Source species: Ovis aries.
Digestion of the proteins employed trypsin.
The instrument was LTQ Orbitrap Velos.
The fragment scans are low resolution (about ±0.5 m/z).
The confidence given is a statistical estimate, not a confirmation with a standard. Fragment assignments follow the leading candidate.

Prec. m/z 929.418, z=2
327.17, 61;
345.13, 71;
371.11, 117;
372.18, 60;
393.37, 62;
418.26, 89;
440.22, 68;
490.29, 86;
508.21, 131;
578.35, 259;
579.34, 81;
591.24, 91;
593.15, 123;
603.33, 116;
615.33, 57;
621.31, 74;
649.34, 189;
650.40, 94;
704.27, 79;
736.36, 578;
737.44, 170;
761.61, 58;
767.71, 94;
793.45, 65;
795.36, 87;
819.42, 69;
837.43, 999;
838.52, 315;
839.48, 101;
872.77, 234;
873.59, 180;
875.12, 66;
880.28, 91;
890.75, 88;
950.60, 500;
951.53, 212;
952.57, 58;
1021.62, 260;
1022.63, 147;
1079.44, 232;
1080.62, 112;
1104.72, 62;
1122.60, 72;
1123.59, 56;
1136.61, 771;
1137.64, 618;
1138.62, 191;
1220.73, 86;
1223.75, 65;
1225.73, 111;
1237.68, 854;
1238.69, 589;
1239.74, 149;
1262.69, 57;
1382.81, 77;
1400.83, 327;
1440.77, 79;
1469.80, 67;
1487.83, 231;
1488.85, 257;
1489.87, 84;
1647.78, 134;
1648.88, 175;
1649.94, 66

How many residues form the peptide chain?
16 residues in total.

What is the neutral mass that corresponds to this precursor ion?
In daltons, 1856.821, from (m/z − 1.00728) × 2.

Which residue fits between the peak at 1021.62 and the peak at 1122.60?
It works out to 100.98, which fits threonine (T) (residue mass 101.05).

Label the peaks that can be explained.
- 837.43: y7
- 1237.68: y11
- 1136.61: y10
- 1137.64: y10 13C
- 1238.69: y11 13C
- 736.36: y6
- 950.60: y8
- 1400.83: y12
- 838.52: y7 13C
- 1021.62: b9
- 578.35: y4
- 1488.85: y13 13C
- 1079.44: y9
- 1487.83: y13
- 951.53: y8 13C
- 649.34: y5
- 737.44: y6 13C
- 1022.63: b9 13C
- 1647.78: y14
- 371.11: b3
- 603.33: b5-H2O
- 1080.62: y9 13C
- 650.40: y5 13C
- 418.26: y3
- 579.34: y4 13C
- 704.27: b6-H2O
- 1440.77: b13
- 1382.81: y12-H2O
- 621.31: b5
- 1122.60: b10
- 819.42: y7-H2O
- 440.22: b4-H2O
- 1469.80: y13-H2O
- 1104.72: b10-H2O
- 761.61: b7-H2O
- 1262.69: b12-H2O
- 1123.59: b10 13C

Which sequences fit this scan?
LPC[+57.0215]SYTGEITSAC[+57.0215]WGR [0.99]

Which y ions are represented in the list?
y3, y4, y5, y6, y7, y8, y9, y10, y11, y12, y13 and y14.

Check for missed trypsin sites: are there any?
No missed sites.